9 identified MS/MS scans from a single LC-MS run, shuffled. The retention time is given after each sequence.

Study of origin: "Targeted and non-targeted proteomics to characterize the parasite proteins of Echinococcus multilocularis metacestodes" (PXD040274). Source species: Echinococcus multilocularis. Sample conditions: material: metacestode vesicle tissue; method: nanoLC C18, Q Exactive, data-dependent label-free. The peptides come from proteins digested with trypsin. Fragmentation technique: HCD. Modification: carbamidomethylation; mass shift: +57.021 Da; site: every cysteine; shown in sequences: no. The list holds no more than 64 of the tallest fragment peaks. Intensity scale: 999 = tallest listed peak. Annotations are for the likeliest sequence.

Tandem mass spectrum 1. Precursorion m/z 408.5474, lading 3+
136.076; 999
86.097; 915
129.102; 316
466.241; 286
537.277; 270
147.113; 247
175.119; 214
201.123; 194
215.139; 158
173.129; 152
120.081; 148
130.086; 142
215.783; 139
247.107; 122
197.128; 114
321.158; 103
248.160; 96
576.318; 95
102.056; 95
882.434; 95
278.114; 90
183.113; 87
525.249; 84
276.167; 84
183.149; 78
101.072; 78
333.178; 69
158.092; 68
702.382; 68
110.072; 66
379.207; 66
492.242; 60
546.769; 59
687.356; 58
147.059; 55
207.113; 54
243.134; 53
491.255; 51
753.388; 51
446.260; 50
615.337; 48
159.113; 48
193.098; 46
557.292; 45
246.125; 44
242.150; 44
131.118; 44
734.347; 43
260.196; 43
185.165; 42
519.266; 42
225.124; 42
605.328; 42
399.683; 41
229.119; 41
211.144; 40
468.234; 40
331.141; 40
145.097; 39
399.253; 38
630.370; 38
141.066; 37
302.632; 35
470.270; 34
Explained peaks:
147.113  y1
248.160  y2
753.388  y6
882.434  y7
491.255  y8^2+
243.134  b2
129.102  y1-H2O
130.086  y1-NH3
546.769  y9-H2O^2+
225.124  b2-H2O
215.139  a2
201.123  int(EV-CO)
229.119  int(EV)
86.097  Imm-L/I
102.056  Imm-E
136.076  Imm-Y
Sequence: IEVEYRGETK - secure
Looks chimeric with: GGYASGFR [z=2] - y1 175.119, b3 278.114, y3 379.207, y4 466.241, y5 537.277
Elution time: 18.8 minutes

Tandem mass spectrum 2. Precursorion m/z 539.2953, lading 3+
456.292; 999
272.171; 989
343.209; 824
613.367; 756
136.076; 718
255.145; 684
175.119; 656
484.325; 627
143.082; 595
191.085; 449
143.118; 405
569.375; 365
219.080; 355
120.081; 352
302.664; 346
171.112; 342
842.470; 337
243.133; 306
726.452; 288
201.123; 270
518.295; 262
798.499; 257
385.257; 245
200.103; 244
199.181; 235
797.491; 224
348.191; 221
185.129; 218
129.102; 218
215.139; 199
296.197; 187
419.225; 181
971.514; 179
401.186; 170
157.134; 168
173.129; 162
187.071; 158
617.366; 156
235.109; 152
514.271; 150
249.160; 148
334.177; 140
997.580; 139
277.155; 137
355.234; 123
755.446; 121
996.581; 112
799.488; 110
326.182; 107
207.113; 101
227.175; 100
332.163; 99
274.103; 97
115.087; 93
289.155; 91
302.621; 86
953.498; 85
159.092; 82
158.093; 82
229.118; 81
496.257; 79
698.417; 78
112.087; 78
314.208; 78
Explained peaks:
175.119  y1
272.171  y2
343.209  y3
456.292  y4
569.375  y5
698.417  y6
755.446  y7
842.470  y8
971.514  y9
219.080  b2
332.163  b3
158.093  y1-NH3
255.145  y2-NH3
326.182  y3-NH3
953.498  y9-H2O
401.186  b4-H2O
514.271  b5-H2O
191.085  a2
274.103  int(ESG)
296.197  int(LSL-H2O)
314.208  int(LSL)
112.087  Imm-R-NH3
Sequence: SMLSLLESGELIAPR - secure
Looks chimeric with: VAYLAVAQALEVIPR [z=3] - b2 171.112, b3 334.177, y3 385.257, y4 484.325, b5 518.295, y5 613.367, b6 617.366, y6 726.452, y7 797.491, y9 996.581
Elution time: 46.4 minutes

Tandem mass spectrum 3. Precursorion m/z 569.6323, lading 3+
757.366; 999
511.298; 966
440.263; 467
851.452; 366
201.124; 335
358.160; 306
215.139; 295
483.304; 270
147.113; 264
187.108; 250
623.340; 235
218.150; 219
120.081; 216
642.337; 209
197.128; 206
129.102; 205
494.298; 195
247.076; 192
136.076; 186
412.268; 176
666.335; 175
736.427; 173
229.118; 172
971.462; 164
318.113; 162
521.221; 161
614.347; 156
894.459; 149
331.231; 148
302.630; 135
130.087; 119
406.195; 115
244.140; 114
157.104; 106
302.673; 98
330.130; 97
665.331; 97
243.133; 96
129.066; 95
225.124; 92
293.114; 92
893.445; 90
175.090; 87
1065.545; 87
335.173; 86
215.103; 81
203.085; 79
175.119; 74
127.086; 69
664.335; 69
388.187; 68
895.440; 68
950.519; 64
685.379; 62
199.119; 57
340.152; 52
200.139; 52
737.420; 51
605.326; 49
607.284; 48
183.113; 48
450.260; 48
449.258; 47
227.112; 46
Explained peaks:
147.113  y1
218.150  y2
331.231  y3
494.298  y4
623.340  y5
736.427  y6
851.452  y7
950.519  y8
1065.545  y9
244.140  b2
440.263  b4
511.298  b5
642.337  b6
757.366  b7
971.462  b9
129.102  y1-H2O
130.087  y1-NH3
200.139  y2-H2O
201.124  y2-NH3
605.326  y5-H2O
227.112  b2-NH3
412.268  a4
483.304  a5
614.347  a6
175.090  int(AM-CO)
187.108  int(DV-CO)
197.128  int(PV)
203.085  int(AM)
215.103  int(DV)
215.139  int(IE-CO)
225.124  int(IE-H2O)
229.118  int(DI)
243.133  int(IE)
247.076  int(MD)
293.114  int(EY)
318.113  int(AMD)
330.130  int(DVD)
340.152  int(DIE-H2O)
358.160  int(DIE)
388.187  int(IEY-H2O)
406.195  int(IEY)
521.221  int(DIEY)
136.076  Imm-Y
Sequence: RSPVAMDVDIEYLAK - secure
Elution time: 34.9 minutes

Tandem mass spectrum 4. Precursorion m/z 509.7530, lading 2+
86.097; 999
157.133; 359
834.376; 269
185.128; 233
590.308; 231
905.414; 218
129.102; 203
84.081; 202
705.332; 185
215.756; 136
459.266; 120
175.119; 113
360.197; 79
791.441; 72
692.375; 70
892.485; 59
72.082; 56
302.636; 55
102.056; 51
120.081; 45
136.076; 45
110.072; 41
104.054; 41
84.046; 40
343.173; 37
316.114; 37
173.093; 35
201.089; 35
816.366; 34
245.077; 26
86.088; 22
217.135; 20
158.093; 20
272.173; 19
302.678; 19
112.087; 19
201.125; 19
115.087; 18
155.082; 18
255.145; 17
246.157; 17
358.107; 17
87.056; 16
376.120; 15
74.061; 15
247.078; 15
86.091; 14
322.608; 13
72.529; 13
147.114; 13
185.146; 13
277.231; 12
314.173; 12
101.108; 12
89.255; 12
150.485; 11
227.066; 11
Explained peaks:
175.119  y1
246.157  y2
360.197  y3
459.266  y4
590.308  y5
705.332  y6
834.376  y7
905.414  y8
185.128  b2
314.173  b3
158.093  y1-NH3
343.173  y3-NH3
816.366  y7-H2O
157.133  a2
173.093  int(AE-CO)
201.089  int(AE)
227.066  int(ED-H2O)
245.077  int(ED)
316.114  int(AED)
358.107  int(EDM-H2O)
376.120  int(EDM)
72.082  Imm-V
84.046  Imm-E-H2O
86.097  Imm-L/I
87.056  Imm-N
102.056  Imm-E
104.054  Imm-M
112.087  Imm-R-NH3
Sequence: IAEDMVNAR - secure
Elution time: 19.5 minutes

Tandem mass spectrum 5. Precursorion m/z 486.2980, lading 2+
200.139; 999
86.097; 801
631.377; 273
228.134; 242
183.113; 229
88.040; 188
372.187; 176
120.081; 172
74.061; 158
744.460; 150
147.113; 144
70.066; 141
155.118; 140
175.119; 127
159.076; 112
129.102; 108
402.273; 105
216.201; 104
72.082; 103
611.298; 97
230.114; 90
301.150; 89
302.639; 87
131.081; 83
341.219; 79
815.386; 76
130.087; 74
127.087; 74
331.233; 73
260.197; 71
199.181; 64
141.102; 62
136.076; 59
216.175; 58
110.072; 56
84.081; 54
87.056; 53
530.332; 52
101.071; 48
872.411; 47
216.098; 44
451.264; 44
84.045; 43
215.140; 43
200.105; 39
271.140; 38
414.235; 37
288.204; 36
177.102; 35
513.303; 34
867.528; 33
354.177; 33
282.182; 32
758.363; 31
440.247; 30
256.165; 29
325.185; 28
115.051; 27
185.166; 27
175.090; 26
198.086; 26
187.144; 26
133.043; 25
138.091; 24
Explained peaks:
147.113  y1
260.197  y2
331.233  y3
402.273  y4
530.332  y5
631.377  y6
744.460  y7
228.134  b2
341.219  b3
129.102  y1-H2O
130.087  y1-NH3
513.303  y5-NH3
87.056  a1
200.139  a2
187.144  int(IT-CO)
200.105  int(QA)
215.140  int(IT)
230.114  int(TQ)
256.165  int(AAI)
271.140  int(QAA)
301.150  int(TQA)
372.187  int(TQAA)
414.235  int(ITQA)
74.061  Imm-T
84.045  Imm-Q-NH3
84.081  Imm-K-NH3
86.097  Imm-L/I
101.071  Imm-Q
Sequence: NLITQAAIK - secure
Elution time: 25.9 minutes

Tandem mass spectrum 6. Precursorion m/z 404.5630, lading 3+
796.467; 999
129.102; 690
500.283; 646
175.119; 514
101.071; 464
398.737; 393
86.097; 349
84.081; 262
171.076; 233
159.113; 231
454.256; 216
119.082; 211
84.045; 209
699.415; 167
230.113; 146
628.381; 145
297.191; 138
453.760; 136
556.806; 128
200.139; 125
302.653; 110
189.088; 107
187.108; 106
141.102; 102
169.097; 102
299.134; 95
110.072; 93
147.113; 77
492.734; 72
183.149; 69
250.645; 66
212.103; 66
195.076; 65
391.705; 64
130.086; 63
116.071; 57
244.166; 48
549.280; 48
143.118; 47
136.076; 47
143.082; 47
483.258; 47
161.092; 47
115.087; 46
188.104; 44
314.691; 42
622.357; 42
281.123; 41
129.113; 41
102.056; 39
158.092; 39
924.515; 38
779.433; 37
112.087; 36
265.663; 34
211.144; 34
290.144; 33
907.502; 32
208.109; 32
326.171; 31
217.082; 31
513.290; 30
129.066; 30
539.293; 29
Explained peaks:
175.119  y1
290.144  y2
500.283  y4
250.645  y4^2+
628.381  y5
314.691  y5^2+
699.415  y6
796.467  y7
398.737  y7^2+
513.290  y9^2+
556.806  y10^2+
187.108  b2
158.092  y1-NH3
483.258  y4-NH3
779.433  y7-NH3
907.502  y8-NH3
453.760  y8-H2O^2+
454.256  y8-NH3^2+
169.097  b2-H2O
159.113  a2
161.092  int(ST-CO)
171.076  int(ST-H2O)
183.149  int(PI-CO)
189.088  int(ST)
200.139  int(AK)
211.144  int(PI)
212.103  int(TQ-H2O)
230.113  int(TQ)
297.191  int(PAK)
326.171  int(PID)
622.357  int(PAKPID)
84.045  Imm-Q-NH3
84.081  Imm-K-NH3
86.097  Imm-L/I
101.071  Imm-Q
112.087  Imm-R-NH3
129.113  Imm-R
Sequence: VSTQPAKPIDR - secure
Elution time: 14.8 minutes

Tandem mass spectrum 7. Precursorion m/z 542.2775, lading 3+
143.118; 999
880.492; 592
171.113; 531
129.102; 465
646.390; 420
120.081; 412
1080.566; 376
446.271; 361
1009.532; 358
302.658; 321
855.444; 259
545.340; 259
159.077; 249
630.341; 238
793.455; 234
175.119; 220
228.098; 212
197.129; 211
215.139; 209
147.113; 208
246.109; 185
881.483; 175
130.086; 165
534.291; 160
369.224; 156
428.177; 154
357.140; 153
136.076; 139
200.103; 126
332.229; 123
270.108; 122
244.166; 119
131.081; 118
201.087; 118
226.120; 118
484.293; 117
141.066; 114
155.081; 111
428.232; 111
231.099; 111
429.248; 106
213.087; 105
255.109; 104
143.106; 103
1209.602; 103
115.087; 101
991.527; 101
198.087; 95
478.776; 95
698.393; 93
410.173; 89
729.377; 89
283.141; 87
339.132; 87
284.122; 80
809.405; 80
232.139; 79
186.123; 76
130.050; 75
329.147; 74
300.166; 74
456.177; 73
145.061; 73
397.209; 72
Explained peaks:
147.113  y1
332.229  y3
446.271  y4
545.340  y5
646.390  y6
793.455  y7
880.492  y8
1009.532  y9
1080.566  y10
1209.602  y11
171.113  b2
129.102  y1-H2O
130.086  y1-NH3
429.248  y4-NH3
991.527  y9-H2O
143.118  a2
131.081  int(AS-CO)
141.066  int(AS-H2O)
145.061  int(SG)
159.077  int(AS)
186.123  int(GK)
201.087  int(EA)
213.087  int(TE-H2O)
228.098  int(SGT-H2O)
231.099  int(TE)
246.109  int(SGT)
300.166  int(NGK)
120.081  Imm-F
Sequence: VASGTEAESFTVNGKK - secure
Elution time: 19.4 minutes

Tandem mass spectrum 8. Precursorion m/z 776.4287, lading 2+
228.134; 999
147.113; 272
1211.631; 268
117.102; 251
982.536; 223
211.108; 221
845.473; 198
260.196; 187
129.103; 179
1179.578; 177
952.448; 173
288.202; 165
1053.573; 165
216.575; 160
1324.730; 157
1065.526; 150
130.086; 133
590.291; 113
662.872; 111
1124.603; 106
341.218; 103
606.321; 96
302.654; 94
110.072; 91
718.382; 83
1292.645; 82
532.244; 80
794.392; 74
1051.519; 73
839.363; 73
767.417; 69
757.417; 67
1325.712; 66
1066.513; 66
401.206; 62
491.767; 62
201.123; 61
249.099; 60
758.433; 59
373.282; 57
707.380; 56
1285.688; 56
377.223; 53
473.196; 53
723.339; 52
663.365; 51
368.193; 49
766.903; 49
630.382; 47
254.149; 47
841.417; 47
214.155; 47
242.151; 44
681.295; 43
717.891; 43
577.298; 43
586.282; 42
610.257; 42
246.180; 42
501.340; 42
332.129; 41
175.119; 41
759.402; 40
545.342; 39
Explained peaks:
147.113  y1
260.196  y2
373.282  y3
501.340  y4
630.382  y5
758.433  y6
845.473  y7
982.536  y8
491.767  y8^2+
1053.573  y9
1124.603  y10
1211.631  y11
606.321  y11^2+
1324.730  y12
662.872  y12^2+
228.134  b2
341.218  b3
707.380  b7
1051.519  b10
1179.578  b11
590.291  b11^2+
1292.645  b12
129.103  y1-H2O
130.086  y1-NH3
717.891  y13-H2O^2+
718.382  y13-NH3^2+
211.108  b2-NH3
767.417  prec-H2O^2+
201.123  int(IS)
214.155  int(QI-CO)
242.151  int(QI)
473.196  int(SQEQ)
110.072  Imm-H
Sequence: VQISAAHSQEQIIK - secure
Elution time: 21.9 minutes

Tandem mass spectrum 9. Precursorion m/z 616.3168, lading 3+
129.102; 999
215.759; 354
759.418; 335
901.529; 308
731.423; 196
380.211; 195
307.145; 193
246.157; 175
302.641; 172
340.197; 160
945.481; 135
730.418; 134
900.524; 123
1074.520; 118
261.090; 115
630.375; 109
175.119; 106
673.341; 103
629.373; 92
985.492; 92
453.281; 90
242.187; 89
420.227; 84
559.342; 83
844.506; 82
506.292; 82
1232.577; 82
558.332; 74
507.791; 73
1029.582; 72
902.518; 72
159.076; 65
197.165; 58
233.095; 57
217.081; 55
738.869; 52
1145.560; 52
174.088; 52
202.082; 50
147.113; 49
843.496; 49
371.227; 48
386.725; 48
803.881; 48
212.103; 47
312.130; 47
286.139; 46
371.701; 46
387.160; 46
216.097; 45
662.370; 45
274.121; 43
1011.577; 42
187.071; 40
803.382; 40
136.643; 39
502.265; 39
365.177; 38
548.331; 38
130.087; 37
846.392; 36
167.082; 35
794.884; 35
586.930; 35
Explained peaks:
147.113  y1
307.145  y2
420.227  y3
548.331  y4
662.370  y5
759.418  y6
380.211  y6^2+
945.481  y8
1074.520  y9
1145.560  y10
1232.577  y11
673.341  y12^2+
738.869  y13^2+
803.382  y14^2+
242.187  b2
371.227  b3
502.265  b4
129.102  y1-H2O
130.087  y1-NH3
371.701  y6-NH3^2+
794.884  y14-NH3^2+
340.197  int(PNK)
453.281  int(PNKI)
803.881  y14^2+ M+1
Sequence: LKEMLSAEGEPNKICK - secure
Looks chimeric with: NSQGLTAAQIAR [z=2] - y1 175.119, b2 202.082, y2 246.157, b4 387.160, y5 558.332, y6 629.373, y7 730.418, y9 900.524
Elution time: 21.5 minutes